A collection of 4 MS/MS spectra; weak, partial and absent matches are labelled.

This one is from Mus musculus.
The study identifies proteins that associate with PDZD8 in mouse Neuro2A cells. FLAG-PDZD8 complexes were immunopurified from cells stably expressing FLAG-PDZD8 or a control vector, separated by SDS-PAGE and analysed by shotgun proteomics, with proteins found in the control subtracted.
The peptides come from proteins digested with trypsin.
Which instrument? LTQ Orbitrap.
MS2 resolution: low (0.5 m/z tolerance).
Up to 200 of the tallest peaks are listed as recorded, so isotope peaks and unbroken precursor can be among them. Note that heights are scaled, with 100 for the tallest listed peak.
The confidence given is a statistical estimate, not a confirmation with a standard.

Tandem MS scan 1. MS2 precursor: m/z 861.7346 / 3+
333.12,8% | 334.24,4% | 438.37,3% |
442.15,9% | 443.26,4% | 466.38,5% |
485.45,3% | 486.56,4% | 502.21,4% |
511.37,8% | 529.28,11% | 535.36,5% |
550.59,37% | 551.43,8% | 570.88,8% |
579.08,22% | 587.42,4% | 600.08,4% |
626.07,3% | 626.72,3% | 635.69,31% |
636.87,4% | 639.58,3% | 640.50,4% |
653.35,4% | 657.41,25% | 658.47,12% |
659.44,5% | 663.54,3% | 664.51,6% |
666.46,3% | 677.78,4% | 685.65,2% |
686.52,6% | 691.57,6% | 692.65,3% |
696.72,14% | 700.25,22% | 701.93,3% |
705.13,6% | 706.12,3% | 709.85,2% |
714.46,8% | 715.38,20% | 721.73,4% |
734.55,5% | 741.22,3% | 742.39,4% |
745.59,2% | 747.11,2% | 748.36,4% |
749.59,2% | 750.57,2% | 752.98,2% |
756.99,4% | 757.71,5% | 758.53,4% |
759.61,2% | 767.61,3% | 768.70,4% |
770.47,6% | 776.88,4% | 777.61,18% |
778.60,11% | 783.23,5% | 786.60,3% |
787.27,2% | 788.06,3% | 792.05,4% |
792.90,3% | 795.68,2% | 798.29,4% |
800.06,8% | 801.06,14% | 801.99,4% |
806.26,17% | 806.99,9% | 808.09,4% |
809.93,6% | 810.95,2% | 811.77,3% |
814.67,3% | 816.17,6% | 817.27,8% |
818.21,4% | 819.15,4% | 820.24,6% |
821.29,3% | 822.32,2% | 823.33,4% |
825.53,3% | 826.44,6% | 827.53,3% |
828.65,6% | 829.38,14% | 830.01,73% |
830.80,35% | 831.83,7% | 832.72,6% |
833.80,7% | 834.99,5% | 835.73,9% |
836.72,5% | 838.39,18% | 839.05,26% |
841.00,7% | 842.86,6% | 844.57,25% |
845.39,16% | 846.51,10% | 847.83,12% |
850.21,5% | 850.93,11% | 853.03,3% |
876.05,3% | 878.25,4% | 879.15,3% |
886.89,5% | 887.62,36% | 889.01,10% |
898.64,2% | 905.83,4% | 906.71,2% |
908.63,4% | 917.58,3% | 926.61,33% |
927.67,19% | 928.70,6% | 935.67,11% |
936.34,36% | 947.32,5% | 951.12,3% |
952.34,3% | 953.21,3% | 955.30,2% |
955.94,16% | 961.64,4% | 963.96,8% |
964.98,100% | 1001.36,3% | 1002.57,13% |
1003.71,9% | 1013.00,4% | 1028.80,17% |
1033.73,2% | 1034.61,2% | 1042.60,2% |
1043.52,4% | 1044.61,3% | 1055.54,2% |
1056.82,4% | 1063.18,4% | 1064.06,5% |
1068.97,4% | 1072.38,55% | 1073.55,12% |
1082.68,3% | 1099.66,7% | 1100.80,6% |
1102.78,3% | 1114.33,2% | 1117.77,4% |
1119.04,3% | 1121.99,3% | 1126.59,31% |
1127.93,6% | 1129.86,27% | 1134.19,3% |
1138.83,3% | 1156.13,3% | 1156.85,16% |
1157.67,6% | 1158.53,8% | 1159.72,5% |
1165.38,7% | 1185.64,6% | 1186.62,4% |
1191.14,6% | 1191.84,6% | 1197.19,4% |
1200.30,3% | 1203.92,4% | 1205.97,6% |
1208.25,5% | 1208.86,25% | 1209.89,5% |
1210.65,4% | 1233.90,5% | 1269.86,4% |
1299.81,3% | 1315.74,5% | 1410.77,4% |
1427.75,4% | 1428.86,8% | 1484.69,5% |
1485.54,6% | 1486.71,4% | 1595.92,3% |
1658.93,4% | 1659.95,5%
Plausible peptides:
- APSADSKGPN(+0.98)GSDELGPPKNQSDSAR (probable, 95%)
PTMs: deamidation on N10 | Calculated monoisotopic mass: 2582.1845 Da | Matched intensity: 24% | Bonds covered: 15 of 25
Fragment annotation:
mz,ion
442.15,b5
529.28,b6
535.36,y5
550.59,y10++
579.08,y11++
635.69,y12++
657.41,b7
658.47,b7 isotope
663.54,y6
700.25,y13++
714.46,b8 or b15++
777.61,y7
778.60,y7 isotope
801.06,y15++
829.38,y16++
838.39,y25+++
926.61,b10
927.67,b10 isotope
935.67,y18++
1002.57,y9
1003.71,y9 isotope
1099.66,y10
1100.80,y10 isotope
1156.85,y11
1157.67,y11 isotope
1185.64,b13
1186.62,b13 isotope
1269.86,y12
1427.75,b15

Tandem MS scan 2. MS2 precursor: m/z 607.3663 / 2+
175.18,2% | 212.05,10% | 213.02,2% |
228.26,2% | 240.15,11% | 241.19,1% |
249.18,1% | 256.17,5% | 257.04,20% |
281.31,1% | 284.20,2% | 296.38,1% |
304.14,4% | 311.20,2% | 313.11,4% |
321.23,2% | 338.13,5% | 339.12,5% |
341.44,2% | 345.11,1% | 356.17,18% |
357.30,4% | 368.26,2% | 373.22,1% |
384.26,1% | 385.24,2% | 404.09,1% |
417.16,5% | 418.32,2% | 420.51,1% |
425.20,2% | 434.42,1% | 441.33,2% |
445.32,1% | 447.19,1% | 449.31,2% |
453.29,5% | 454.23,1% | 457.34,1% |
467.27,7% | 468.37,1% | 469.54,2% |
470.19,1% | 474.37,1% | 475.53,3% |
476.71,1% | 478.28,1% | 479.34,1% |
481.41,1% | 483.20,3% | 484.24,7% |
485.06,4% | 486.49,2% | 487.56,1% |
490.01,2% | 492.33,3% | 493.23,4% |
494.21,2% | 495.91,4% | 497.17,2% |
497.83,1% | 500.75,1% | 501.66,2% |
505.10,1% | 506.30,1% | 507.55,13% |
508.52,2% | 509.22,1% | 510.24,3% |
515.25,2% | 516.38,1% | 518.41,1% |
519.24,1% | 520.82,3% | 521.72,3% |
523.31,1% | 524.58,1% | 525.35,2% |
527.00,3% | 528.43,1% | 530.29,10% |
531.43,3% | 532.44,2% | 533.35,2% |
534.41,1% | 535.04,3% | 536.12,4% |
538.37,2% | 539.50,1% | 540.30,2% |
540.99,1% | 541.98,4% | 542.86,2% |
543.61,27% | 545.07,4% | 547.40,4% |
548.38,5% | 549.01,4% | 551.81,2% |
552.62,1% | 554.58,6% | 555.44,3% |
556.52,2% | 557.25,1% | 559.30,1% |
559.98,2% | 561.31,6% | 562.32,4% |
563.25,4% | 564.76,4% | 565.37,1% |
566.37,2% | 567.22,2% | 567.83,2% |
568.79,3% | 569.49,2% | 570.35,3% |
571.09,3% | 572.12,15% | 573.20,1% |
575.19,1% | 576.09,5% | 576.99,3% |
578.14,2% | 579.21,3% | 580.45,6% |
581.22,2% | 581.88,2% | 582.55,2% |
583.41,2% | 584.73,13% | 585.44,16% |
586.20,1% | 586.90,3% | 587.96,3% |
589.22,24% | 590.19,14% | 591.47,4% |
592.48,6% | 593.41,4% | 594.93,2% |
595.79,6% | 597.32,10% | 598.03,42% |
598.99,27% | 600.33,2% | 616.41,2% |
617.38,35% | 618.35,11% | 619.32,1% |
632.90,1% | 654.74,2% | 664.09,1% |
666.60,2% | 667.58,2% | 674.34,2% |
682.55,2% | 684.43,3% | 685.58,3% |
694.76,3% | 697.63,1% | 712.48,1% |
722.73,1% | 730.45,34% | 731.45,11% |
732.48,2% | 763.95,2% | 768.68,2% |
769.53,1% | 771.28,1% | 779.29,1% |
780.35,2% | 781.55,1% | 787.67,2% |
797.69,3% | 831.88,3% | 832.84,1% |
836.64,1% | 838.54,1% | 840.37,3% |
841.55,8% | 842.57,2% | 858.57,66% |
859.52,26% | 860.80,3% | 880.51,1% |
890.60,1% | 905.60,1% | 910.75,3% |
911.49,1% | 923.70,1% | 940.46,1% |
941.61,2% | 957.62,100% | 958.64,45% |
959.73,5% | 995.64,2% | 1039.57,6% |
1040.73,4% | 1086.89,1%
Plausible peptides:
- (+57.02)-AKVQLSLLER (uncertain, 55%)
- AK(+57.02)VQLSLLER (outside chance, 15%)
The peaks do not settle the modification site.
Fragment annotation under the best match:
mz,ion
240.15,b2-NH3
257.04,b2
304.14,y2
338.13,b3-H2O
339.12,b3-NH3
356.17,b3
357.30,b3 isotope
417.16,y3
418.32,y3 isotope
467.27,b4-NH3
468.37,b4-NH3 isotope
484.24,b4
530.29,y4
531.43,y4 isotope
543.61,y9++
597.32,b5
598.03,parent-H2O++
600.33,y5-NH3
617.38,y5
618.35,y5 isotope
684.43,b6
730.45,y6
731.45,y6 isotope
858.57,y7
859.52,y7 isotope
957.62,y8
958.64,y8 isotope
1039.57,b9
1040.73,b9 isotope

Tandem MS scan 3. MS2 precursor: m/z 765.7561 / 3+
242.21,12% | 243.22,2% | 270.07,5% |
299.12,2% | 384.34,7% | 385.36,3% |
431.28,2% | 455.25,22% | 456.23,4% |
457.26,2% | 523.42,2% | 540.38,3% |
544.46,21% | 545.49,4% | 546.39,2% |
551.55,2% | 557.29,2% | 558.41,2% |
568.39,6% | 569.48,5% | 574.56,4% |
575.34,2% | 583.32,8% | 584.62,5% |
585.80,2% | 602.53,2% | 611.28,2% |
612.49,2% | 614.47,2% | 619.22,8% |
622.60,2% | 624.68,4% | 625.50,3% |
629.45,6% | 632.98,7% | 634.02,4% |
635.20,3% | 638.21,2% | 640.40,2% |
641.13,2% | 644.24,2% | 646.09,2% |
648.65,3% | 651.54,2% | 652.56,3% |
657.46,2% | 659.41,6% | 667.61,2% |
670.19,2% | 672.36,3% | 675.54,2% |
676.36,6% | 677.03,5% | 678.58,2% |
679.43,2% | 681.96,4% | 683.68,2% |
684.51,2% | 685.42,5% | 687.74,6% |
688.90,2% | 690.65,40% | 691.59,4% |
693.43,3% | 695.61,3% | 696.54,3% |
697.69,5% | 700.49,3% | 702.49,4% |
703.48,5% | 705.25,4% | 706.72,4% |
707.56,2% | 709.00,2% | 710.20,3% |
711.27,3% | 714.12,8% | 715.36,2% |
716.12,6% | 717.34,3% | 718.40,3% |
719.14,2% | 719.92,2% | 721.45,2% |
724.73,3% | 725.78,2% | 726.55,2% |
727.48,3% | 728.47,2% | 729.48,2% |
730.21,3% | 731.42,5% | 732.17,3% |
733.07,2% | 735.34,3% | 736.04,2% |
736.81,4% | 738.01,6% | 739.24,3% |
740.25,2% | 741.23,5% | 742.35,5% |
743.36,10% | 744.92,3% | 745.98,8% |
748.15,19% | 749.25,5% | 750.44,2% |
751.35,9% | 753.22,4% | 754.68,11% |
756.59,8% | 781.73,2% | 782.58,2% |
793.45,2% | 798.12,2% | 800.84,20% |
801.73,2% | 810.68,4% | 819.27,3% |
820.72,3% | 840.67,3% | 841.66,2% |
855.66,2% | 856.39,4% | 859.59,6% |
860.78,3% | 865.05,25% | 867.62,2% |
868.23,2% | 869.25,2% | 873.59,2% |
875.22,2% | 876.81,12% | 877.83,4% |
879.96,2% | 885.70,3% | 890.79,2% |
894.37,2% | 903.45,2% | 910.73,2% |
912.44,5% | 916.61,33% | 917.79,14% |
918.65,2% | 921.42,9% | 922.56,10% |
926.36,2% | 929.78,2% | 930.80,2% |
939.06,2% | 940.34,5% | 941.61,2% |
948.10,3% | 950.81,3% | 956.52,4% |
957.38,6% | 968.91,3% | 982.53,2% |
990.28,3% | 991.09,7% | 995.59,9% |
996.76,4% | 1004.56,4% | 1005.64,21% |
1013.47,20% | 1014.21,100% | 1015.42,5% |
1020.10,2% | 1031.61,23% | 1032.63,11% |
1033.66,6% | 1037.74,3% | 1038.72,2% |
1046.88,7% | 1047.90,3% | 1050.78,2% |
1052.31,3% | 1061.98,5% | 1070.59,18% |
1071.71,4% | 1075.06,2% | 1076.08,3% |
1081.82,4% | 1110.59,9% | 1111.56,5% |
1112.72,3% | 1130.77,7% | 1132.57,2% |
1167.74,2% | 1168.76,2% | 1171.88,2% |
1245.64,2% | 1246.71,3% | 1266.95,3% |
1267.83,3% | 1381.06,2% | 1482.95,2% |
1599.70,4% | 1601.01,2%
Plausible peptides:
- (+57.02)-VLNALKPEKDVDGVTDINLGK (favoured, 75%)
Fragment annotation:
mz,ion
242.21,a2
384.34,b3
385.36,b3 isotope
431.28,y4
455.25,b4
456.23,b4 isotope
544.46,y5
545.49,y5 isotope
568.39,b5
583.32,b10++
659.41,y6
690.65,b12++
800.84,y15++
859.59,y8
860.78,y8 isotope
876.81,b16++
916.61,y9
917.79,y9 isotope
921.42,y17++
922.56,b8
1013.47,y19++
1031.61,y10
1032.63,y10 isotope
1245.64,y12

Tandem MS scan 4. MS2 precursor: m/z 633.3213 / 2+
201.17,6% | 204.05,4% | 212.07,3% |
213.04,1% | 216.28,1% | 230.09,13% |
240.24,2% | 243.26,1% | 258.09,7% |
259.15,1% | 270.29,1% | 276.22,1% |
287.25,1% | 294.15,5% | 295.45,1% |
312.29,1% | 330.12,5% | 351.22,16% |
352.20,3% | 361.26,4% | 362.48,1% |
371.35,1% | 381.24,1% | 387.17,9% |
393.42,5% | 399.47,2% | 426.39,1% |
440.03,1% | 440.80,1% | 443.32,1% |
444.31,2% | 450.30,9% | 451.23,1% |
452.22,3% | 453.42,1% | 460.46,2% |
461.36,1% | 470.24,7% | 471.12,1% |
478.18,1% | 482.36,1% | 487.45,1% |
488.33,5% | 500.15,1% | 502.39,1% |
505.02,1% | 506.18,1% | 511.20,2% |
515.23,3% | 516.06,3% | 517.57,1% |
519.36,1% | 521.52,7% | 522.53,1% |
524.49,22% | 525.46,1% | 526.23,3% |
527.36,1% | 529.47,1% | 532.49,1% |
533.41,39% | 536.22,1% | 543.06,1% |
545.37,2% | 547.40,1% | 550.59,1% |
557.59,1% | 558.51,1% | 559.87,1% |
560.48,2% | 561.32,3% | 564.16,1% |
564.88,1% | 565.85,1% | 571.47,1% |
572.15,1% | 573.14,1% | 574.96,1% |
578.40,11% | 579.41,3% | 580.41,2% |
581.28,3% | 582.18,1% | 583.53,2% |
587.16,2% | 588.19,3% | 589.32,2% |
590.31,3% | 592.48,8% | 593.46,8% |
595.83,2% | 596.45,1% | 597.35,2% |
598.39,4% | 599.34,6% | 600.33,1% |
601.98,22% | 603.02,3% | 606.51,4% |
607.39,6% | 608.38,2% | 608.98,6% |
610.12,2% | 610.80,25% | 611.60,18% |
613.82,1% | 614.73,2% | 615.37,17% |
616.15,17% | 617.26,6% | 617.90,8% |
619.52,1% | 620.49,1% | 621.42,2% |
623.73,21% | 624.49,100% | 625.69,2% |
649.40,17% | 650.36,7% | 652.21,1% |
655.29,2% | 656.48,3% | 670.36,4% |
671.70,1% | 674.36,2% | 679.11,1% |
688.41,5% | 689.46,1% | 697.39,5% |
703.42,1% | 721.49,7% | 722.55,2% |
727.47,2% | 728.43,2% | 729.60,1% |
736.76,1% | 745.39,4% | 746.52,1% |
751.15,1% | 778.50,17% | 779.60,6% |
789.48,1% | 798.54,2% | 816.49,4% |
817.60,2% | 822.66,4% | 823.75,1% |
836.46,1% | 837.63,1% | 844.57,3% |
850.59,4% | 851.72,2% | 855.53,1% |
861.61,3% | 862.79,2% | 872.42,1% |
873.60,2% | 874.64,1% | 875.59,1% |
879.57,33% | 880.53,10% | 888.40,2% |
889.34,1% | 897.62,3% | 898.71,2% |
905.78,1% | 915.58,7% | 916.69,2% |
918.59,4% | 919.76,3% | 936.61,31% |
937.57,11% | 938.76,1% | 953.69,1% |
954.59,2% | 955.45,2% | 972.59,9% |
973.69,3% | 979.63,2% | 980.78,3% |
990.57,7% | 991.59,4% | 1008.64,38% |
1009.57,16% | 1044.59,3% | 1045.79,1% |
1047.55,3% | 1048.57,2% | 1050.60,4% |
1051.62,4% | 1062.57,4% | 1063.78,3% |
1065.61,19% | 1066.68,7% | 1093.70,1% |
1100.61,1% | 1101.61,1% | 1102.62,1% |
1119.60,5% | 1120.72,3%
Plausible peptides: unassigned